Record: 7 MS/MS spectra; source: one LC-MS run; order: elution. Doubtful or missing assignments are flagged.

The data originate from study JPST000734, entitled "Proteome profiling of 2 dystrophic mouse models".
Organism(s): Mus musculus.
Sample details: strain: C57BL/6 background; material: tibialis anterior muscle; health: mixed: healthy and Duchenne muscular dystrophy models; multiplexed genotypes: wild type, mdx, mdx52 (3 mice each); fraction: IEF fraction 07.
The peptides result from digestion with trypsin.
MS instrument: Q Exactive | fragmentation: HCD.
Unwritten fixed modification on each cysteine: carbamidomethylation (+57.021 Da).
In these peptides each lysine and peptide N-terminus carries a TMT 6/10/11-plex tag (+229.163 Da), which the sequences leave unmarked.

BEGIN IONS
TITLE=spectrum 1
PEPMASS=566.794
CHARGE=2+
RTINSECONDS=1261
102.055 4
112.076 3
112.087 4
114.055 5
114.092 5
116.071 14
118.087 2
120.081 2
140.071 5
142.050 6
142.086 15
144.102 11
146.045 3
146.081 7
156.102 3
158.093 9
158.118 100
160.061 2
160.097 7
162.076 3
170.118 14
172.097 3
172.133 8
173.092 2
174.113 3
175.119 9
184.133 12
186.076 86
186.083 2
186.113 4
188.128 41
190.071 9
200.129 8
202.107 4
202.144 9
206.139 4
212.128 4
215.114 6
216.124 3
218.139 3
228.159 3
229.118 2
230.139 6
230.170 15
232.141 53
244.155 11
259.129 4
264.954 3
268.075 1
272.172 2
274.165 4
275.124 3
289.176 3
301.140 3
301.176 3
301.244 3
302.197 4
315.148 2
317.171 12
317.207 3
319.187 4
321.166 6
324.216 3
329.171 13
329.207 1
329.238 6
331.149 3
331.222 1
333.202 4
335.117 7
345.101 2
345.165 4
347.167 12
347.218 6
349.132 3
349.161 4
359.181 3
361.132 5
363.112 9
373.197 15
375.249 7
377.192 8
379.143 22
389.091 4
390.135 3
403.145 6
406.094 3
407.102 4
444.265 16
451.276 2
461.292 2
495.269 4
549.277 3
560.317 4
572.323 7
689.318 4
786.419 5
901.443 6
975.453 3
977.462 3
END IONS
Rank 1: VDQVDDGR
P(correct): 98%
Chemical formula: C43[13C]4H78N13[15N]O18
Matched intensity: 20%
Source protein: SUN domain-containing protein 1 (Sun1, Q9D666)
Taxon: Mus musculus
Residues whose order the peaks leave open: V4-D5
Labelled peaks: 112.087 immonium R-17; 158.093 y1-17; 175.119 y1; 215.114 y2-17; 230.170 intact tag; 232.141 y2; 301.244 a1; 329.238 b1; 345.165 y6^2; 347.167 y3; 444.265 b2; 572.323 b3; 689.318 y6; 786.419 b5; 901.443 b6

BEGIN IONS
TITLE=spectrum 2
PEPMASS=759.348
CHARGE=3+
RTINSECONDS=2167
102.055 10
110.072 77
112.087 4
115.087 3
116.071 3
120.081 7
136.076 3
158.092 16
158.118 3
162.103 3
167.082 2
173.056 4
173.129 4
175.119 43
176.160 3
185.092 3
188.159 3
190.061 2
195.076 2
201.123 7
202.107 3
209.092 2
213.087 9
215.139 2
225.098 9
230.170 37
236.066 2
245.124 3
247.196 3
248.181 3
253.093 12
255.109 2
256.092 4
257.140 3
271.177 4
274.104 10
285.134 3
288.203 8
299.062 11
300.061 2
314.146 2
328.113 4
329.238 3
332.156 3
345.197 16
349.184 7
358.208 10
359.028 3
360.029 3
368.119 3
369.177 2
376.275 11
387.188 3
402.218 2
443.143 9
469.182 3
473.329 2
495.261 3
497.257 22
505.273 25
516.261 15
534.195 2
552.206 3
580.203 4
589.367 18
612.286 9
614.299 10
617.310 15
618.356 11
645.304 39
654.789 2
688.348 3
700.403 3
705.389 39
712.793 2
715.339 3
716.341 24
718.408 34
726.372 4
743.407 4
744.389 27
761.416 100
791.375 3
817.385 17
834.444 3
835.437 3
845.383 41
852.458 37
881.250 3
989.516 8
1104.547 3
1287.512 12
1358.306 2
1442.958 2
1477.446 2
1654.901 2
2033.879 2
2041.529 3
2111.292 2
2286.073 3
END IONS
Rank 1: DGNEAEPDDDHFSIGVSSR
P(correct): 99%
Chemical formula: C91[13C]4H143N26[15N]O38
Matched intensity: 60%
Source protein: RISC-loading complex subunit TARBP2 (Tarbp2, P97473)
Taxon: Mus musculus
Residues whose order the peaks leave open: P7-D9, G15-V16
Labelled peaks: 102.055 immonium E; 110.072 immonium H; 112.087 immonium R-17; 120.081 immonium F; 158.092 y1-17; 173.129 internal-SI-28; 175.119 y1; 185.092 internal-PD-28; 201.123 internal-SI; 213.087 internal-PD; 225.098 internal-DH-28; 230.170 intact tag; 245.124 y2-17; 253.093 internal-DH; 257.140 internal-HF-28; 285.134 internal-HF; 328.113 internal-PDD; 332.156 y3-17; 345.197 b1; 349.184 y3; 368.119 internal-DDH; 402.218 b2; 443.143 internal-PDDD; 495.261 y9^2; 505.273 y5; 516.261 b3; 580.203 internal-PDDDH; 617.310 a4; 618.356 y6; 645.304 b4; 688.348 a5; 705.389 y7; 712.793 b11^2; 716.341 b5; 817.385 a6; 834.444 y8-18; 835.437 y8-17; 845.383 b6; 852.458 y8; 989.516 y9; 1104.547 y10; 1287.512 b10

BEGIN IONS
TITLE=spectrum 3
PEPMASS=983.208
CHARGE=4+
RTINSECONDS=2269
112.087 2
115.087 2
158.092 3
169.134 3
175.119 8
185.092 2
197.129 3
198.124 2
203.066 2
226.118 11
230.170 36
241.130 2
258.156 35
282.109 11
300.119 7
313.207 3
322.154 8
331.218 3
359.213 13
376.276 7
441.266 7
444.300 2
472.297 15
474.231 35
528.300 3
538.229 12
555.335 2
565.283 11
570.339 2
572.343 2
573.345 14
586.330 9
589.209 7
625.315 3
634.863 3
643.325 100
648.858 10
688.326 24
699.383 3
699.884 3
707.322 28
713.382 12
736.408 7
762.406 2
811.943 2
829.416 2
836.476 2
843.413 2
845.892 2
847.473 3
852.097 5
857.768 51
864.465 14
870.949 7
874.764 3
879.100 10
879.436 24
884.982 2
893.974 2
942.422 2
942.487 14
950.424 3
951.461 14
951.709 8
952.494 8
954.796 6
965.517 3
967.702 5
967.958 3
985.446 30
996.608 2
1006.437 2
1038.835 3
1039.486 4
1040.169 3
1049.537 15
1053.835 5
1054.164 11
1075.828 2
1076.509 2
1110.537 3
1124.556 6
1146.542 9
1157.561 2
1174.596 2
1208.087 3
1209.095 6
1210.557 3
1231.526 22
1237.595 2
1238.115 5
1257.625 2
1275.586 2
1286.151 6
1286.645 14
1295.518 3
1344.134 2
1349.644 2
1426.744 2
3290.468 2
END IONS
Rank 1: M[Oxidation]GASDPSDSSDPQVAKEREEEPVFDVDSEM[Oxidation]R
P(correct): 60%
Lower-ranked matches: something unlisted 40%
Labelled peaks: 112.087 immonium R-17; 158.092 y1-17; 175.119 y1; 230.170 intact tag; 258.156 y2-64; 322.154 y2; 441.266 b3-64; 474.231 y4-64; 528.300 b4-64; 538.229 y4; 643.325 b5-64; 688.326 y6-64; 707.322 b5; 879.100 y20^3; 879.436 y20^3 iso1; 950.424 y8-64; 1006.437 b8; 1146.542 y10-64; 1231.526 b11-64; 1275.586 y11-64; 1295.518 b11

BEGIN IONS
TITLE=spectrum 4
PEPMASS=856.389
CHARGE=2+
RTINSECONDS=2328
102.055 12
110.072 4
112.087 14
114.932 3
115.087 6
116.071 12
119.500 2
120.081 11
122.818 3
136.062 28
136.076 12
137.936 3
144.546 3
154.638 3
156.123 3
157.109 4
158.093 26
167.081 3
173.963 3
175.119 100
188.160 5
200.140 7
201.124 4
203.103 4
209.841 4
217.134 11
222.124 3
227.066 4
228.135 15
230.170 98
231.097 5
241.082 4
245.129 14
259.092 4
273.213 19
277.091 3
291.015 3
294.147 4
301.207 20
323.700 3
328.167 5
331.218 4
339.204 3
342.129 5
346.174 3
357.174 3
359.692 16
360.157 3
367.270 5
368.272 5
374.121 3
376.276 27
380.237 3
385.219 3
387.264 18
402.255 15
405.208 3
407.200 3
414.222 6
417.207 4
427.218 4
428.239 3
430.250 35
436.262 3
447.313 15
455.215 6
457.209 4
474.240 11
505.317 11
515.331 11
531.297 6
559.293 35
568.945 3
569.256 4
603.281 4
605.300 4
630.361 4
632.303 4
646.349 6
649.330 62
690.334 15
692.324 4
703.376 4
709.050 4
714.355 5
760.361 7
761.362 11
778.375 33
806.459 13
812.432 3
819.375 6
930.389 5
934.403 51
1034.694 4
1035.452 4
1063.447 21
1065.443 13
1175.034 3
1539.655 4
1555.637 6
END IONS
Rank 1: AEEMEDEPFTER
P(correct): 99%
Chemical formula: C69[13C]4H111N16[15N]O28S
Matched intensity: 61%
Source protein: Thyroid hormone receptor-associated protein 3 (Thrap3, Q569Z6)
Taxon: Mus musculus
Residues whose order the peaks leave open: P8-F9, T10-E11
Labelled peaks: 102.055 immonium E; 112.087 immonium R-17; 120.081 immonium F; 157.109 y1-18; 158.093 y1-17; 175.119 y1; 203.103 internal-TE-28; 217.134 internal-PF-28; 230.170 intact tag; 231.097 internal-TE; 241.082 internal-EE-18; 245.129 internal-PF; 259.092 internal-EE; 273.213 a1; 301.207 b1; 328.167 internal-PFT-18; 342.129 internal-DEP; 346.174 internal-PFT; 374.121 internal-EDE; 402.255 a2; 405.208 y3; 430.250 b2; 531.297 a3; 559.293 b3; 632.303 y5-17; 649.330 y5; 690.334 b4; 760.361 y6-18; 778.375 y6; 819.375 b5; 934.403 b6; 1035.452 a7; 1063.447 b7

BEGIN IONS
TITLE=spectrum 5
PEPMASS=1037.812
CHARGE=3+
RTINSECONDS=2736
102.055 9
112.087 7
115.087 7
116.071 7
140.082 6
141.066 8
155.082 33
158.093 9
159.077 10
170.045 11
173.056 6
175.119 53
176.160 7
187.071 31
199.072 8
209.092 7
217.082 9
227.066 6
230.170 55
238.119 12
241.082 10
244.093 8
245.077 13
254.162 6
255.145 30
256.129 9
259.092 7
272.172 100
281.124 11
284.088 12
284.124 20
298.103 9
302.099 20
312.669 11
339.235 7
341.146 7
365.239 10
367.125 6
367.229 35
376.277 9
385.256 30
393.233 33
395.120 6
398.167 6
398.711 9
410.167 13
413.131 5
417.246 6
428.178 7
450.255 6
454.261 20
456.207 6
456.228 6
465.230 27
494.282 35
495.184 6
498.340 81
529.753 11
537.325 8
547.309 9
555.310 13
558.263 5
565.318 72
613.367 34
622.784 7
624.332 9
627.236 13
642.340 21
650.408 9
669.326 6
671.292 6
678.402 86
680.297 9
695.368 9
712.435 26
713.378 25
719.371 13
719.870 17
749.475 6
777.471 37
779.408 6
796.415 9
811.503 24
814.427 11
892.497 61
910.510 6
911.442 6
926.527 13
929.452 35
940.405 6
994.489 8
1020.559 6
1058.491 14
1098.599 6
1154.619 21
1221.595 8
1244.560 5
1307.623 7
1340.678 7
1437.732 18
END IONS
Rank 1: HSTSATDEGEDGEEPGEGGNDVVDLLPR
P(correct): 99%
Chemical formula: C124[13C]4H200N35[15N]O54
Matched intensity: 64%
Source protein: Cytoskeleton-associated protein 5 (Ckap5, A2AGT5)
Taxon: Mus musculus
Residues whose order the peaks leave open: G12-E14, G16-E17, G18-N20
Labelled peaks: 102.055 immonium E; 112.087 immonium R-17; 141.066 internal-SA-18; 155.082 internal-PG; 158.093 y1-17; 159.077 internal-SA; 173.056 internal-DG; 175.119 y1; 187.071 internal-EG; 199.072 internal-TD-18; 217.082 internal-TD; 227.066 internal-DE-18; 230.170 intact tag; 241.082 internal-EE-18; 244.093 internal-GEG; 245.077 internal-DE; 254.162 y2-18; 255.145 y2-17; 259.092 internal-EE; 272.172 y2; 284.088 internal-DEG-18; 284.124 internal-EPG; 302.099 internal-DEG; 312.669 b4-18^2; 339.235 a1; 341.146 internal-PGEG; 367.229 b1; 385.256 y3; 398.167 internal-PGEGG; 398.711 b6-18^2; 454.261 b2; 456.228 b7-18^2; 465.230 b7^2; 498.340 y4; 529.753 b8^2; 555.310 b3; 558.263 b9^2; 613.367 y5; 622.784 b10^2; 624.332 b4-18; 642.340 b4; 671.292 b11-18^2; 680.297 b11^2; 695.368 b5-18; 712.435 y6; 713.378 b5; 719.371 y14^2; 719.870 y14^2 iso1; 796.415 b6-18; 811.503 y7; 814.427 b6; 911.442 b7-18; 926.527 y8; 929.452 b7; 1058.491 b8; 1154.619 y11; 1244.560 b10; 1340.678 y13; 1437.732 y14

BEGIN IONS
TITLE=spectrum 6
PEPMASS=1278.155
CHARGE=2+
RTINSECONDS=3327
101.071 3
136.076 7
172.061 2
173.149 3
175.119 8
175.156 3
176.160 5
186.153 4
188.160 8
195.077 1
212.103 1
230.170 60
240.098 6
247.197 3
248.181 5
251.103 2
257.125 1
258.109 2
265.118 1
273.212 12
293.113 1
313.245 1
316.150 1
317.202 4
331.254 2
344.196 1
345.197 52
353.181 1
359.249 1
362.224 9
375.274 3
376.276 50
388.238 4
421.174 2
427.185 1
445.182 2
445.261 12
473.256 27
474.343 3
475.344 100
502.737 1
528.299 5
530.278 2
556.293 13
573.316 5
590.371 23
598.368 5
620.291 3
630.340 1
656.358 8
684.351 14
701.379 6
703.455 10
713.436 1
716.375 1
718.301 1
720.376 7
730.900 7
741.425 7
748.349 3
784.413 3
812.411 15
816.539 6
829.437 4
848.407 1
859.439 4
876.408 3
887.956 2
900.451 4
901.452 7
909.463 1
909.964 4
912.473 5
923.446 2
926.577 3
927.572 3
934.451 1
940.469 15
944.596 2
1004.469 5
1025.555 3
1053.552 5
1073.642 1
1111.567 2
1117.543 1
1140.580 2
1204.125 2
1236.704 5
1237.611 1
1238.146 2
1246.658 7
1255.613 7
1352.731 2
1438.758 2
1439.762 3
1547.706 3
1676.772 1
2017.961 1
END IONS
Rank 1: DQM[Oxidation]QQQLSDYEQLLDVK
P(correct): 99%
Chemical formula: C104[13C]8H181N25[15N]2O38S
Matched intensity: 69%
Source protein: Lamin-B1 (Lmnb1, P14733)
Taxon: Mus musculus
Residues whose order the peaks leave open: S8-D9
Labelled peaks: 101.071 immonium Q; 136.076 immonium Y; 230.170 intact tag; 240.098 internal-EQ-18; 257.125 internal-QQ; 258.109 internal-EQ; 265.118 internal-YE-28; 293.113 internal-YE; 316.150 internal-LSD; 317.202 a1; 345.197 b1; 359.249 y1-17; 376.276 y1; 421.174 internal-YEQ; 445.261 a2; 473.256 b2; 475.344 y2; 556.293 b3-64; 590.371 y3; 620.291 b3; 684.351 b4-64; 703.455 y4; 748.349 b4; 812.411 b5-64; 816.539 y5; 848.407 a5; 876.408 b5; 927.572 y6-17; 940.469 b6-64; 944.596 y6; 1004.469 b6; 1053.552 b7-64; 1073.642 y7; 1117.543 b7; 1140.580 b8-64; 1236.704 y8; 1255.613 b9-64; 1438.758 y10; 1439.762 y10 iso1

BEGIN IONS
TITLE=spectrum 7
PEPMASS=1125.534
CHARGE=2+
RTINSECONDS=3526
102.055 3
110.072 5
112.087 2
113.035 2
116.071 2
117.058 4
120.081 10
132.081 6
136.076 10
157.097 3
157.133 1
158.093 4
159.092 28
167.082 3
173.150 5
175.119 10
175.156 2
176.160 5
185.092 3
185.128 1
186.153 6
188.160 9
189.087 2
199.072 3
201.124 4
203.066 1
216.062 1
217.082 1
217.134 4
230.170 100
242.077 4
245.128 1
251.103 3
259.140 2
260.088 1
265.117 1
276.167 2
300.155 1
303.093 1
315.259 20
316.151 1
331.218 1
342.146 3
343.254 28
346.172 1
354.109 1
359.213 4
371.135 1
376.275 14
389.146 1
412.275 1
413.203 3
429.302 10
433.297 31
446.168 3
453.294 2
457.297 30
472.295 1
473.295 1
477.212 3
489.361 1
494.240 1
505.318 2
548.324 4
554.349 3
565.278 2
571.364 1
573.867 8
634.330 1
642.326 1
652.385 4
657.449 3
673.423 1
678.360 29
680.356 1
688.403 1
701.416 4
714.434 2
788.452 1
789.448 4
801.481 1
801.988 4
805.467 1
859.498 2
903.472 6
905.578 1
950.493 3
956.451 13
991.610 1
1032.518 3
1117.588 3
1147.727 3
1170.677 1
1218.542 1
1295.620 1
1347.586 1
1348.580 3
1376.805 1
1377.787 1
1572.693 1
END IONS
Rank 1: LNPFSDEFDYDLAMSTR
P(correct): 99%
Chemical formula: C97[13C]4H149N22[15N]O33S
Matched intensity: 55%
Source protein: Actin-binding Rho-activating protein (Abra, Q8BUZ1)
Taxon: Mus musculus
Residues whose order the peaks leave open: F8-D9, Y10-D11, M14-S15
Labelled peaks: 102.055 immonium E; 112.087 immonium R-17; 120.081 immonium F; 136.076 immonium Y; 158.093 y1-17; 175.119 y1; 230.170 intact tag; 259.140 y2-17; 276.167 y2; 300.155 internal-DLA; 315.259 a1; 343.254 b1; 346.172 y3-17; 429.302 a2; 457.297 b2; 477.212 y4-17; 494.240 y4; 554.349 b3; 565.278 y5; 673.423 a4; 678.360 y6; 701.416 b4; 788.452 b5; 903.472 b6; 956.451 y8; 1032.518 b7; 1218.542 y10; 1347.586 y11; 1572.693 b11